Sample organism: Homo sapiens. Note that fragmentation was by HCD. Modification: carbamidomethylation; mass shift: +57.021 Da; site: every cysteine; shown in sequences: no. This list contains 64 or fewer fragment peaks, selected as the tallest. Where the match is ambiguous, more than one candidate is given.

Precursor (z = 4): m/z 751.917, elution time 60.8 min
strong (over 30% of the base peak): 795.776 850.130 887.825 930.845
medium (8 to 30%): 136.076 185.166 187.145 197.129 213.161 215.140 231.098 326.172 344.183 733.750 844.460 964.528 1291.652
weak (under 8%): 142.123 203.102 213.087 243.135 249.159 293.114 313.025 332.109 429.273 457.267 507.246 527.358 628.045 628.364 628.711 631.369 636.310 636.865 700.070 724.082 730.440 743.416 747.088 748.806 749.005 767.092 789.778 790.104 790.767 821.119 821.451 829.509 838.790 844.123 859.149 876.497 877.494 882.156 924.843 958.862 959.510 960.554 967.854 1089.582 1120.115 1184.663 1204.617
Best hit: ITEIYEGTSEIQRLVIAGHLLRSYRS [fairly confident]
PTMs: none | Calculated monoisotopic mass: 3003.6142 Da | Intensity explained: 75% | Cleavages seen: 9 of 25 | Protein: Short-chain specific acyl-CoA dehydrogenase, mitochondrial (ACADS, P16219) | Residues: 387-412
Identified fragments: 136.076: imm. Y, 185.166: LV-CO internal, 187.145: a(2), 197.129: b(2)-H2O, 203.102: TE-CO internal, 213.087: TE-H2O internal, 213.161: LV internal, 215.140: b(2), 231.098: TE internal, 243.135: EI internal, 293.114: YE internal, 326.172: b(3)-H2O, 344.183: b(3), 429.273: a(4), 457.267: b(4), 507.246: TEIY internal, 628.045: y(16)³⁺, 636.865: y(11)²⁺, 700.070: y(18)³⁺, 733.750: y(19)³⁺, 795.776: y(21)³⁺, 850.130: y(22)³⁺, 877.494: y(7)-NH3, 887.825: y(23)³⁺, 930.845: y(24)³⁺, 964.528: y(25)³⁺, 1120.115: y(20)-NH3²⁺